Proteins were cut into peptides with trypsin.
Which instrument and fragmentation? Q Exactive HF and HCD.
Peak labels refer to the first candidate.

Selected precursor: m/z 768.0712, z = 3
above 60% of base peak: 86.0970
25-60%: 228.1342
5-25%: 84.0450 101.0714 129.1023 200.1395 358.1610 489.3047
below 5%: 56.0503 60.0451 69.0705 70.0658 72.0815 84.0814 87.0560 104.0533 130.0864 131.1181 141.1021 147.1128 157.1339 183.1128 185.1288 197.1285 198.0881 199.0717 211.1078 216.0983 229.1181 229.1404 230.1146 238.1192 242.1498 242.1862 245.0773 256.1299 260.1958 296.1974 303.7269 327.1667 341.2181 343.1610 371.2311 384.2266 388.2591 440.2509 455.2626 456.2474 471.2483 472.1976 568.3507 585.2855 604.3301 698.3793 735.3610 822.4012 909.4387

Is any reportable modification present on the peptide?
No modifications to list.

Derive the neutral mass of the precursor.
Multiplying (m/z − 1.00728) by 3 gives a neutral mass of 2301.192 Da.

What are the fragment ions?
{"y1+": 147.1128, "y2+": 260.1958, "y3+": 388.2591, "y4+": 489.3047, "y5+": 604.3301, "y6+": 735.3610, "y7+": 822.4012, "y8+": 909.4387, "b2+": 228.1342, "b3+": 341.2181, "b4+": 456.2474, "b5+": 585.2855, "b6+": 698.3793, "y1-H2O+": 129.1023, "y1-NH3+": 130.0864, "y2-H2O+": 242.1862, "y3-NH3+": 371.2311, "b2-NH3+": 211.1078, "a2+": 200.1395, "int. AI-CO": 157.1339, "int. AI": 185.1288, "int. QS-H2O": 198.0881, "int. QS": 216.0983, "int. ID": 229.1181, "int. TQ": 230.1146, "int. PSA-H2O": 238.1192, "int. IQ": 242.1498, "int. DE": 245.0773, "int. PSA": 256.1299, "int. PSAA": 327.1667, "int. NID": 343.1610, "int. IDE": 358.1610, "int. KPSA": 384.2266, "int. PSAAI": 440.2509, "int. IDEL": 471.2483, "S immonium": 60.0451, "P immonium": 70.0658, "E-H2O immonium": 84.0450, "K-NH3 immonium": 84.0814, "L/I immonium": 86.0970, "N immonium": 87.0560, "Q immonium": 101.0714, "M immonium": 104.0533, "b2+ M+1": 229.1404}

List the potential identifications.
INIDELKPSAAIQSSMDTQLK (near certain, 99%)